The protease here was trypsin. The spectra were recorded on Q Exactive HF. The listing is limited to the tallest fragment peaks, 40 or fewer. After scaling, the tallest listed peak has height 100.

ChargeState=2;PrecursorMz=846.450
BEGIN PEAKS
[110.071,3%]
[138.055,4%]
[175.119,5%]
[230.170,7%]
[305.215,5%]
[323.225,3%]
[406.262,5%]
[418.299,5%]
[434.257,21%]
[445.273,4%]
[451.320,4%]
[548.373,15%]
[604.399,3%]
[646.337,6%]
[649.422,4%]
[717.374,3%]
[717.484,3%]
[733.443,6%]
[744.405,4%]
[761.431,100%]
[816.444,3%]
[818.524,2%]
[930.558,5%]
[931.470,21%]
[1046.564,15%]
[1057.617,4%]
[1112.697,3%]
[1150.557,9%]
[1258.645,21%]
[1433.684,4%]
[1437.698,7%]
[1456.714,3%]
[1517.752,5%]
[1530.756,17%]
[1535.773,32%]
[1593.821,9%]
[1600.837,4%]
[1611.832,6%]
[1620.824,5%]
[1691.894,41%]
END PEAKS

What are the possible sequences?
(+304.21)-EPDAVDPVLNYR
Chance of being right: 99%

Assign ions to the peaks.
[(175.119, "y1"), (761.431, "y6"), (1046.564, "y9"), (1258.645, "y11"), (434.257, "b1"), (646.337, "b3"), (717.374, "b4"), (816.444, "b5"), (931.470, "b6"), (744.405, "y6-NH3"), (406.262, "a1"), (1691.894, "p"), (305.215, "whole tag")]

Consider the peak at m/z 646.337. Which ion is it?
m/z 646.337 represents b3, namely the first 3 residues (EPD), charge 1+.

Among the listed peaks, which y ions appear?
y1, y6, y9 and y11.

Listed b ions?
b1, b3, b4, b5 and b6.

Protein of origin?
MAM domain-containing glycosylphosphatidylinositol anchor protein 1 (Mdga1, P85171), residues 667 to 678; number of other genes with the same peptide: 1.